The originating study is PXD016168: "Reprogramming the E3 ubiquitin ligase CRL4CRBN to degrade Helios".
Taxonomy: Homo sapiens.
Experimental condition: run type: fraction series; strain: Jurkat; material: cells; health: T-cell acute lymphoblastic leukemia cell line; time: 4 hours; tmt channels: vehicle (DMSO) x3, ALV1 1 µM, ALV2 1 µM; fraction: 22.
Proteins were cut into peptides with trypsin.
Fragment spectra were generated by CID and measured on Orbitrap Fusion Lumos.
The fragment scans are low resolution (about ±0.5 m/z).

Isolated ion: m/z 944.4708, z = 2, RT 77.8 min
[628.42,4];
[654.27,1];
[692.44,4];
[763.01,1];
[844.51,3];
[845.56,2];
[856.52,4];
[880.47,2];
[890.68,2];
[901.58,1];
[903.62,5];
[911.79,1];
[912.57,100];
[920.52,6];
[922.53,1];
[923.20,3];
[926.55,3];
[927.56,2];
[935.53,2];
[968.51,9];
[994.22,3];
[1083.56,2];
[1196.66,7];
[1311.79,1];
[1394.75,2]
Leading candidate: [TMT6plex]-TVM[Oxidation]DIDTSGTFNVSR
Conf.: 90%
Theoretical neutral mass: 1886.9247 Da | Bonds covered: 3 of 14 | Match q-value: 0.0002 | Protein match: Peroxisomal 2,4-dienoyl-CoA reductase [(3E)-enoyl-CoA-producing] (DECR2, Q9NUI1) | Taxon: Homo sapiens | Measured neutral mass: 1886.927 Da | Order not shown by the fragments: T1-D4, T7-R15
Fragment assignments:
692.44  b4
920.52  b6
968.51  y9
1083.56  y10
1196.66  y11